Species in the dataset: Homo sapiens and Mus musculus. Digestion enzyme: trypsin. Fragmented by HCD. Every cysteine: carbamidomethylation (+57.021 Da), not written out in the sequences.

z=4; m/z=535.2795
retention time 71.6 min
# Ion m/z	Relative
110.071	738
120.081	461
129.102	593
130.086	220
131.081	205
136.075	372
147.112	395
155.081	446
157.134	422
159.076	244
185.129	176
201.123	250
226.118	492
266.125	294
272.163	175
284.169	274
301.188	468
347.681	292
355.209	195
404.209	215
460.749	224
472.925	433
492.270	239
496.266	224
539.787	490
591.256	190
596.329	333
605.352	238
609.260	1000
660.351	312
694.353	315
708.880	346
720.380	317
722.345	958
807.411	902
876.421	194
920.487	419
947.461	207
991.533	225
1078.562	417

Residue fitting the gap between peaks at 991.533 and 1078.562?
The spacing comes out at 87.029. That corresponds to serine (S), residue mass 87.032.

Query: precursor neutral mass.
In daltons, 2137.089, from (m/z − 1.00728) × 4.

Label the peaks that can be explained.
[(110.071, "H immonium"), (129.102, "y1-18"), (130.086, "y1-17"), (131.081, "SA-28 internal"), (147.112, "y1"), (155.081, "PG internal"), (157.134, "AL-28 internal"), (159.076, "SA internal"), (185.129, "AL internal"), (201.123, "LS internal"), (226.118, "PGA internal"), (266.125, "b3"), (284.169, "y2"), (355.209, "y3"), (404.209, "y7^2"), (460.749, "y8^2"), (472.925, "y14^3"), (492.270, "y4"), (496.266, "y9^2"), (539.787, "y10^2"), (591.256, "b6-18"), (596.329, "y11^2"), (605.352, "y5"), (609.260, "b6"), (660.351, "y13^2"), (694.353, "a7"), (708.880, "y14^2"), (720.380, "y6"), (722.345, "b7"), (807.411, "y7"), (876.421, "b9"), (920.487, "y8"), (947.461, "b10"), (991.533, "y9"), (1078.562, "y10")]

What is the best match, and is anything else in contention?
AGHLDDLPGALSALSDLHAHK (99%)